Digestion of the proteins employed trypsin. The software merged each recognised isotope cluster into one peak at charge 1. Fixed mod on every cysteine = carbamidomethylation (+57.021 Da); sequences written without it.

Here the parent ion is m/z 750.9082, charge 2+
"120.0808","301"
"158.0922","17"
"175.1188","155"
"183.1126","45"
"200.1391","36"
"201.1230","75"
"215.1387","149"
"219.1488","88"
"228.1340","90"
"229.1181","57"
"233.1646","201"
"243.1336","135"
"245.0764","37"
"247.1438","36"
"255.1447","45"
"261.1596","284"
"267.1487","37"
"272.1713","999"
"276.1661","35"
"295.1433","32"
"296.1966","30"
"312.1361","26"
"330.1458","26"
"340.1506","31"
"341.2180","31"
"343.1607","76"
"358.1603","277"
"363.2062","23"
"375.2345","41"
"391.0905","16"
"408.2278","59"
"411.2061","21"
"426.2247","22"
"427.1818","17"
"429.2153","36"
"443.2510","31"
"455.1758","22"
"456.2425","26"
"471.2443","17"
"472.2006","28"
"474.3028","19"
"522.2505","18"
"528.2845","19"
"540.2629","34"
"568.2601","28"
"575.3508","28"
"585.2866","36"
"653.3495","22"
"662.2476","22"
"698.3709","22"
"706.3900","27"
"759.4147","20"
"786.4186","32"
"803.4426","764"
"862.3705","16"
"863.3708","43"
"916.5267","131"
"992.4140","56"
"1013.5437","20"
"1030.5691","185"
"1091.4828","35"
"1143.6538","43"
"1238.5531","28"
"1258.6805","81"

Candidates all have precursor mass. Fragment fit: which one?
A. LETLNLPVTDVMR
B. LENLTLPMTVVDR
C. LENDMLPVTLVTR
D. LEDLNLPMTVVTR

D
Count the b and y ions that match: 3 for A, 4 for B, 6 for C and 16 for D.

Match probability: 99%
Assigned peaks: y(1)-NH3 (158.0922), y(1) (175.1188), internal-TV-H2O (183.1126), internal-LN-CO (200.1391), internal-TV (201.1230), a(2) (215.1387), internal-LN (228.1340), internal-DL (229.1181), b(2) (243.1336), internal-ED (245.0764), y(2) (276.1661), internal-PMT-H2O (312.1361), internal-PMT (330.1458), b(3)-H2O (340.1506), internal-LNL (341.2180), internal-DLN (343.1607), b(3) (358.1603), y(3) (375.2345), internal-PMTV (429.2153), a(4) (443.2510), internal-DLNL (456.2425), b(4) (471.2443), internal-EDLN (472.2006), y(4) (474.3028), internal-PMTVV (528.2845), b(5)-NH3 (568.2601), y(5) (575.3508), b(5) (585.2866), b(6) (698.3709), y(6) (706.3900), y(7)-NH3 (786.4186), y(7) (803.4426), y(8) (916.5267), y(9)-NH3 (1013.5437), y(9) (1030.5691), y(10) (1143.6538), y(11) (1258.6805)